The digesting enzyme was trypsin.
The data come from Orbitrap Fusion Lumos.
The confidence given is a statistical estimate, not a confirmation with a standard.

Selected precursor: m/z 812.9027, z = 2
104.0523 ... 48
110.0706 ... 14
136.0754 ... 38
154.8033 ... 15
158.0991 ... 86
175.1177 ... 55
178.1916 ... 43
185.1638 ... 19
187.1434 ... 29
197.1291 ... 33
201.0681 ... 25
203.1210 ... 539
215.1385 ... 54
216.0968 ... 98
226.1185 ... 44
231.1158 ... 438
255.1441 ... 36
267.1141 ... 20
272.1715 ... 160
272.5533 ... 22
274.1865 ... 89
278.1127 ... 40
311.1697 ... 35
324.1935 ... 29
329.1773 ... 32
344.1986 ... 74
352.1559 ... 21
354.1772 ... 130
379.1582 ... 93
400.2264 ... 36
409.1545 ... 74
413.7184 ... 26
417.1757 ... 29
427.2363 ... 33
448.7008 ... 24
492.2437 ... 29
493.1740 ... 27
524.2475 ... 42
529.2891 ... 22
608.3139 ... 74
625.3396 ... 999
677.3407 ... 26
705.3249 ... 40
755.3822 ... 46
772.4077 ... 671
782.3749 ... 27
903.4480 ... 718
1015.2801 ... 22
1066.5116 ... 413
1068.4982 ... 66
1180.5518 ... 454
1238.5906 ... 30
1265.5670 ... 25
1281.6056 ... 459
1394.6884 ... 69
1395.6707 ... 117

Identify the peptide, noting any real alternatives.
MVLTNYMFPQQPR
Est. probability: 99%
Also possible: -

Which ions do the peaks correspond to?
104.0523 = imm(M), 136.0754 = imm(Y), 175.1177 = y1, 187.1434 = int(LT-CO), 197.1291 = int(LT-H2O), 203.1210 = a2, 215.1385 = int(LT), 216.0968 = int(TN), 226.1185 = int(PQ), 231.1158 = b2, 255.1441 = y2-NH3, 272.1715 = y2, 278.1127 = int(NY), 344.1986 = b3, 354.1772 = int(PQQ), 379.1582 = int(TNY), 400.2264 = y3, 409.1545 = int(NYM), 427.2363 = b4-H2O, 492.2437 = int(LTNY), 608.3139 = y5-NH3, 625.3396 = y5, 705.3249 = b6-NH3, 755.3822 = y6-NH3, 772.4077 = y6, 903.4480 = y7, 1066.5116 = y8, 1180.5518 = y9, 1281.6056 = y10, 1394.6884 = y11

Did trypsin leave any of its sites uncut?
Missed cleavages: none.

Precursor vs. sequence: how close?
By calculation the m/z is 812.9024, which means an error of +0.4 ppm.

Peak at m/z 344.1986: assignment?
That peak, m/z 344.1986, is b3: the first 3 residues (MVL), charge 1+.

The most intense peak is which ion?
Peak at m/z 625.3396, assigned y5: the last 5 residues (PQQPR), charge 1+.